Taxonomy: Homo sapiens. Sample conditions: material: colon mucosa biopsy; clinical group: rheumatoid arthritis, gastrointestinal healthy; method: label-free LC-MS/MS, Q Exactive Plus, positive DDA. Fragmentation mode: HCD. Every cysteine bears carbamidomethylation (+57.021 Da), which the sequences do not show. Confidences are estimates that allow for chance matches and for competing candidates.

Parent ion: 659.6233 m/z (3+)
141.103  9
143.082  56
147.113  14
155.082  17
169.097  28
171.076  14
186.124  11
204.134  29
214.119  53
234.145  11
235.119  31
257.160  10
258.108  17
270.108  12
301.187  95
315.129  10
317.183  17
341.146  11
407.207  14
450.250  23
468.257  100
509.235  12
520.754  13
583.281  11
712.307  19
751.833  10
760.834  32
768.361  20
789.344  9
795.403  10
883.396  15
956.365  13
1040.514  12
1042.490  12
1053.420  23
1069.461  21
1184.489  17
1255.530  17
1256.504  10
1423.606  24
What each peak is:
147.11: y1+
234.15: y2+
468.26: y4+
583.28: y5+
768.36: y7+
883.40: y8+
1069.46: y10+
1184.49: y11+
1255.53: y12+
1423.61: y14+
712.31: y14++
760.83: y15++
789.34: y16++
143.08: b2+
214.12: b3+
450.25: y4-H2O+
751.83: y15-H2O++
186.12: a3+
141.10: internal PA-CO
155.08: internal GP
169.10: internal PA
235.12: internal PH
258.11: internal AAD
270.11: internal DGP
315.13: internal AADG
341.15: internal QDP
509.24: internal PPAADG
Peptide matches: {"AAAADGPPAADGEDGQDPHSK": "confident, 99%"}
PTMs: none | Elemental formula: C80H121N25O34 | Calculated mass: 1975.8508 Da | Cleavages seen: 14 of 20 | Protein: Thioredoxin domain-containing protein 5 (TXNDC5, Q8NBS9) | Residues: 43-63 | Protein's organism: Homo sapiens | Neutral mass: 1975.848 Da